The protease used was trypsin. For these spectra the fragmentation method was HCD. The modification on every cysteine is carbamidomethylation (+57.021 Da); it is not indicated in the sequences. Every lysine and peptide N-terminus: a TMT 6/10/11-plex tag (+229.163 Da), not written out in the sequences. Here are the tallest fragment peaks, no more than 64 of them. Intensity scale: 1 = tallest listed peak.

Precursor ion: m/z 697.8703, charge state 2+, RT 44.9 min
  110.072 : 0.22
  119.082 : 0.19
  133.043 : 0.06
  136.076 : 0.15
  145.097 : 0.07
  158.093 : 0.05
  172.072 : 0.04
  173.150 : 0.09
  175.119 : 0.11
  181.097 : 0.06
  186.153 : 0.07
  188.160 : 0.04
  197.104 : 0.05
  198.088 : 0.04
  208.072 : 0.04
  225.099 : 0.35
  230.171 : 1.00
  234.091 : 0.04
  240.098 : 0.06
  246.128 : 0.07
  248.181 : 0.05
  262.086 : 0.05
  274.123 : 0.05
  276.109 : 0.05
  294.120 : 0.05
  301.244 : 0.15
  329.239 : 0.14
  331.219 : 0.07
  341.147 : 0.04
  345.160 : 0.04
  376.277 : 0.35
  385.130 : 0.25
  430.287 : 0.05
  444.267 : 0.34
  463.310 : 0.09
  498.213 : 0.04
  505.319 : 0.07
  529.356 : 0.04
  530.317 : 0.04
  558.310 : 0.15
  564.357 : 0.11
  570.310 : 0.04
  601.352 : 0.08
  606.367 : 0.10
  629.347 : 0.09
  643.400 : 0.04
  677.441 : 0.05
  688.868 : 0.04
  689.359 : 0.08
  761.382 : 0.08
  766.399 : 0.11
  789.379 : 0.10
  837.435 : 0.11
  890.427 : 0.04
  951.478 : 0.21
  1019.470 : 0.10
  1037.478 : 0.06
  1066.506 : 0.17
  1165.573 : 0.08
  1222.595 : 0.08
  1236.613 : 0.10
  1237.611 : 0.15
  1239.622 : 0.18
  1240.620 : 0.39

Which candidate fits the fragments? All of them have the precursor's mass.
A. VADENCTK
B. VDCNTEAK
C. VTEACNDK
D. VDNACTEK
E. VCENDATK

The answer is D. Matched fragment ions of the b and y series: 4 for A, 6 for B, 5 for C, 14 for D and 4 for E.

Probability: 99%
Peaks accounted for: tag ion at 230.17 | y1 at 376.28 | b2 at 444.27 | y6 at 951.48 | y7 at 1066.51 | b3 at 558.31 | a1 at 301.24 | b1 at 329.24 | y4 at 766.40 | y5 at 837.44 | y3 at 606.37 | b7 at 1019.47 | b5 at 789.38 | b4 at 629.35 | a5 at 761.38 | parent-NH3^2+ at 689.36 | a4 at 601.35 | y2 at 505.32 | immonium C(cam) at 133.04 | b6 at 890.43 | a3 at 530.32 | parent-H2O^2+ at 688.87